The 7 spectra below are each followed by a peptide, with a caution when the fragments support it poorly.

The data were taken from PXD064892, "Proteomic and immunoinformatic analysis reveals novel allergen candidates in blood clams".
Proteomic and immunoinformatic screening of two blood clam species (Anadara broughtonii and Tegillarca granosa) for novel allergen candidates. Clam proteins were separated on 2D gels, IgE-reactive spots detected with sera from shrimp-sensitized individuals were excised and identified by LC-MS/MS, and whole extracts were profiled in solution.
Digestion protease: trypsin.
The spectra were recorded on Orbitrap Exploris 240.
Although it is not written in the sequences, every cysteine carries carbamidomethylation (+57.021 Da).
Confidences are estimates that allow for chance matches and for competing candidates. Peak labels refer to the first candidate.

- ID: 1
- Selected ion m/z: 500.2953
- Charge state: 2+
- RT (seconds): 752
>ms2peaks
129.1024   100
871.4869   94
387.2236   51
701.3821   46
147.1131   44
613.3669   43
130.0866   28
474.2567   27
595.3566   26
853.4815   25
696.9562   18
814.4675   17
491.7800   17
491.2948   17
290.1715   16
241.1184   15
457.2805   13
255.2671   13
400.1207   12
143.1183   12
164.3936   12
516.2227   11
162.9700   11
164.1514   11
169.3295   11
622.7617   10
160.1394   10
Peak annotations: 147.1131 -> y1 +K; 290.1715 -> y2 +E[Methyl]; 387.2236 -> y3 +P; 474.2567 -> y4 +S; 701.3821 -> y7 +GGL; 814.4675 -> y8 +L; 871.4869 -> y9 +G; 613.3669 -> b7; 853.4815 -> b9 +PE[Methyl]; 129.1024 -> y1-H2O; 130.0866 -> y1-NH3; 595.3566 -> b7-H2O; 491.2948 -> precursor-H2O²⁺; 491.7800 -> precursor-NH3²⁺; 241.1184 -> int PE[Methyl]
Peptide call: KGLGGLSPE[Methyl]K
Reliability: 0.90
Next best: none found

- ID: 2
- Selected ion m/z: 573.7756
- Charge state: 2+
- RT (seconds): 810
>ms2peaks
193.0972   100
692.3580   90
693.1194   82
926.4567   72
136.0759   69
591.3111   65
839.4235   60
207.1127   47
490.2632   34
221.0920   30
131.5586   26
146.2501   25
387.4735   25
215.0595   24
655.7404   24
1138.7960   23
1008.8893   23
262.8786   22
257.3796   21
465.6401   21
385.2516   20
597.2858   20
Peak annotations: 490.2632 -> y4; 591.3111 -> y5 +T; 692.3580 -> y6 +T; 839.4235 -> y7 +F; 926.4567 -> y8 +S; 221.0920 -> b2 +GY; 193.0972 -> a2; 136.0759 -> imm Y
Peptide call: GYSFTTSAE[Methyl]R[Methyl]
Reliability: 0.85
Next best: something unlisted, 0.15

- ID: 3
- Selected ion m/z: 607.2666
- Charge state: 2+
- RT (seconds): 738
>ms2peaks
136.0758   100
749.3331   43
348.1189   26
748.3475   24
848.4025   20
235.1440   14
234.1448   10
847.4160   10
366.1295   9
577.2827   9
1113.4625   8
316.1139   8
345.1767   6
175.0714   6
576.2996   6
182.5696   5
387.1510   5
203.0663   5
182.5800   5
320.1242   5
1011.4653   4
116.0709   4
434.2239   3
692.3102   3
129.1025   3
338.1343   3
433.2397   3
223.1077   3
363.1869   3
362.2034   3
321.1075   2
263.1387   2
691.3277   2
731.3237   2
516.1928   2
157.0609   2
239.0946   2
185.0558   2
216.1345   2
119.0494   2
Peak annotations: 234.1448 -> y2 +SK; 363.1869 -> y3 +Q[Deamidated]; 434.2239 -> y4 +A; 692.3102 -> y6 +EE; 749.3331 -> y7 +G; 848.4025 -> y8 +V; 1011.4653 -> y9 +Y; 203.0663 -> b2 +DS; 366.1295 -> b3 +Y; 129.1025 -> y1-H2O; 216.1345 -> y2-H2O; 345.1767 -> y3-H2O; 731.3237 -> y7-H2O; 185.0558 -> b2-H2O; 348.1189 -> b3-H2O; 175.0714 -> a2; 338.1343 -> a3; 235.1440 -> int YV-CO; 263.1387 -> int YV; 316.1139 -> int GEE; 387.1510 -> int GEEA; 136.0758 -> imm Y
Peptide call: DSYVGEEAQ[Deamidated]SK
Reliability: 0.90
Next best: none found

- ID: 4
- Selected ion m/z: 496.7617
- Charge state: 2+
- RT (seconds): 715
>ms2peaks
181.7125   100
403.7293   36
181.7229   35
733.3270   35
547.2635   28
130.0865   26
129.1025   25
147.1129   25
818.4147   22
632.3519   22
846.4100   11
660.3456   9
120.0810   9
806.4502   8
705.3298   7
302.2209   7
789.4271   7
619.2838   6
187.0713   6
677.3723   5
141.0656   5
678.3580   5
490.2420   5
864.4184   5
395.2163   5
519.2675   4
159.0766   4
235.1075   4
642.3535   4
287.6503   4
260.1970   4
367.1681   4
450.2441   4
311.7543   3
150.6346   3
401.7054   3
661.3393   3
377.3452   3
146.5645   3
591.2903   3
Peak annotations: nothing assigned
Peptide call: no reliable match

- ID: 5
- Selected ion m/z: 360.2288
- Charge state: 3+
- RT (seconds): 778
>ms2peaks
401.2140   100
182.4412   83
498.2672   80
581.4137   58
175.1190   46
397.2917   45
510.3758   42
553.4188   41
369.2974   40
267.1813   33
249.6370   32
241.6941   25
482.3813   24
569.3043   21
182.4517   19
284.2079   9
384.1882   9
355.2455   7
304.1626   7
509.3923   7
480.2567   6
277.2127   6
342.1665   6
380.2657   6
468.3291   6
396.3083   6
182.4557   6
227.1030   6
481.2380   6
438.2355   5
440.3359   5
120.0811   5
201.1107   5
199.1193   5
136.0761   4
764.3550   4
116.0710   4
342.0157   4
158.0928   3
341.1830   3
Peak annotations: 175.1190 -> y1 +R; 304.1626 -> y2 +E; 401.2140 -> y3 +P; 201.1107 -> y3²⁺; 498.2672 -> y4 +P; 249.6370 -> y4²⁺; 569.3043 -> y5 +A; 284.2079 -> b2 +IR[Methyl]; 397.2917 -> b3 +I; 510.3758 -> b4 +I; 581.4137 -> b5 +A; 158.0928 -> y1-NH3; 384.1882 -> y3-NH3; 480.2567 -> y4-H2O; 481.2380 -> y4-NH3; 267.1813 -> b2-NH3; 380.2657 -> b3-NH3; 369.2974 -> a3; 482.3813 -> a4; 553.4188 -> a5; 227.1030 -> int PE; 468.3291 -> int R[Methyl]IIA
Peptide call: IR[Methyl]IIAPPER
Reliability: 0.90
Next best: none found

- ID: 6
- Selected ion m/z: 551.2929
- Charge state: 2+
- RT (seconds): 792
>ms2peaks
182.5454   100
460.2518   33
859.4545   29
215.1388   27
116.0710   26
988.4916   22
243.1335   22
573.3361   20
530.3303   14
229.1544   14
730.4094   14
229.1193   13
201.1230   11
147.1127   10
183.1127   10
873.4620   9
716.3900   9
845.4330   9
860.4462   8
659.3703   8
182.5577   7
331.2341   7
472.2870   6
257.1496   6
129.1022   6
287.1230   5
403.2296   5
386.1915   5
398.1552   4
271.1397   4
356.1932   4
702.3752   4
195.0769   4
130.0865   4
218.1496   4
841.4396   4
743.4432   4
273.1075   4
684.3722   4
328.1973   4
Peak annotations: nothing assigned
Peptide call: unknown

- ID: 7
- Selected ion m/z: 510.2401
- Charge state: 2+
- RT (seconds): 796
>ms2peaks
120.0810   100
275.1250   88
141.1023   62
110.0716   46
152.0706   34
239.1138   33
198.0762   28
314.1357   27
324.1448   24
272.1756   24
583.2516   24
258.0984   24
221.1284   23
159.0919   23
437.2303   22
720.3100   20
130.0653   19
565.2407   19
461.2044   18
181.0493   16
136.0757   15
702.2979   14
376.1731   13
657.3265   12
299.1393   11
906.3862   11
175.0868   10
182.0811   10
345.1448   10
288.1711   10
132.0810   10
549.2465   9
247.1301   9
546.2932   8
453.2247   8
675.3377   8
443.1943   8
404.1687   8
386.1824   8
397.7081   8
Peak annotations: 182.0811 -> y1 +Y; 345.1448 -> y2 +Y; 583.2516 -> y4 +HT; 720.3100 -> y5 +H; 906.3862 -> y6 +W; 437.2303 -> b3 +IWH; 675.3377 -> b5 +HT; 565.2407 -> y4-H2O; 702.2979 -> y5-H2O; 657.3265 -> b5-H2O; 272.1756 -> a2; 376.1731 -> int HHT; 461.2044 -> int WHH; 110.0716 -> imm H; 136.0757 -> imm Y; 159.0919 -> imm W
Peptide call: IWHHTYY
Reliability: 0.98
Next best: none found